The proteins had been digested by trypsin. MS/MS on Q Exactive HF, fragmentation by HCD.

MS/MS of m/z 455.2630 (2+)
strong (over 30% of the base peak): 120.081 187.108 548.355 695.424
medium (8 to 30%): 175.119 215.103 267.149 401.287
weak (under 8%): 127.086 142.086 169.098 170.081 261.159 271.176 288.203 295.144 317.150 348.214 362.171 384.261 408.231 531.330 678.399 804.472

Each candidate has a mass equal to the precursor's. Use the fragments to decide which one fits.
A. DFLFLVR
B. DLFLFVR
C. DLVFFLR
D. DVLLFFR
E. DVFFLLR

Answer: E
Matched b and y ions per candidate: 1 for A, 1 for B, 2 for C, 4 for D and 8 for E.

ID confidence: 99%
Interpreted peaks:
| m/z | ion |
|---|---|
| 175.119 | y(1) |
| 288.203 | y(2) |
| 401.287 | y(3) |
| 548.355 | y(4) |
| 695.424 | y(5) |
| 348.214 | y(5)²⁺ |
| 215.103 | b(2) |
| 362.171 | b(3) |
| 271.176 | y(2)-NH3 |
| 384.261 | y(3)-NH3 |
| 531.330 | y(4)-NH3 |
| 678.399 | y(5)-NH3 |
| 187.108 | a(2) |
| 261.159 | internal-FL |
| 267.149 | internal-FF-CO |
| 295.144 | internal-FF |
| 408.231 | internal-FFL |
| 120.081 | immonium F |